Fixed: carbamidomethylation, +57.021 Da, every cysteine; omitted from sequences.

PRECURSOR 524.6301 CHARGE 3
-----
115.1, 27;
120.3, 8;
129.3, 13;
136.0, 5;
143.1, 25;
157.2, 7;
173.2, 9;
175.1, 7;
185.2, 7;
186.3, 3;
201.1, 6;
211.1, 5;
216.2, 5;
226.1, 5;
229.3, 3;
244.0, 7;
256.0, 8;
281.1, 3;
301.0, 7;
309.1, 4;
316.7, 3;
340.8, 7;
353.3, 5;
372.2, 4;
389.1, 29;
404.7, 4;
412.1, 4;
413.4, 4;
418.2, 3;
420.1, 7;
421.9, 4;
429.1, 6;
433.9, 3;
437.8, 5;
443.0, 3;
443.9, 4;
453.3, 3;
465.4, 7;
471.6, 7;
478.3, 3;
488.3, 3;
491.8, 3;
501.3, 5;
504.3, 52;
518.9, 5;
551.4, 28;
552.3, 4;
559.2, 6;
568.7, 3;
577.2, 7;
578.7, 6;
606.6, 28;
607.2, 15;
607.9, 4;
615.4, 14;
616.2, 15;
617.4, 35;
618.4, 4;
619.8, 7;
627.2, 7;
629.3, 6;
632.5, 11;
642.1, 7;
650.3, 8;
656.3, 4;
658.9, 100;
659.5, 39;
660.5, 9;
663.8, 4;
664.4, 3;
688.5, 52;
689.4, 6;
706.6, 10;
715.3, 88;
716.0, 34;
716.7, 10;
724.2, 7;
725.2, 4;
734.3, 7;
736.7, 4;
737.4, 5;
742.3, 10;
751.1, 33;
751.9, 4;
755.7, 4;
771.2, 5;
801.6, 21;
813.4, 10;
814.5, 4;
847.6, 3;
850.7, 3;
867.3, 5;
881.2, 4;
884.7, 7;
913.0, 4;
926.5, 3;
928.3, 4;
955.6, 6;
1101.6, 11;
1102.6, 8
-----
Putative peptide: AALSQGDKLAIDTIR
Posterior probability: 99%
Could also be: none found
PTMs: none; Calculated monoisotopic mass: 1570.8679 Da; Mass error: +0.4 ppm; Share of listed intensity explained: 56%; Cleavages seen: 12 of 14; Protein match: Transketolase (tkt, A0AAX3WE77); Protein positions: 10-24; Protein's organism: Methylorubrum extorquens
Fragment matches:
115.1 a2
143.1 b2
157.2 y1-H2O
175.1 y1
389.1 y3
453.3 b5-H2O
465.4 y8++
478.3 b10++
504.3 y4
551.4 y10++
606.6 y11-H2O++
615.4 y11++
617.4 y5
618.4 y5 isotope
658.9 y12++
688.5 y6
689.4 y6 isotope
706.6 y13-H2O++
715.3 y13++
751.1 y14++
801.6 y7
884.7 b9
955.6 b10
1101.6 y10
1102.6 y10 isotope

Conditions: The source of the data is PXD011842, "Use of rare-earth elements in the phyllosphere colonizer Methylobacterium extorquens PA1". This sample is of Methylorubrum extorquens PA1 origin. Conditions of this sample: strain: PA1; material: bacterial cells. Proteolysis was carried out with trypsin. MS instrument: Orbitrap Fusion | fragmentation: HCD. Fragment m/z values are accurate only to about 0.5.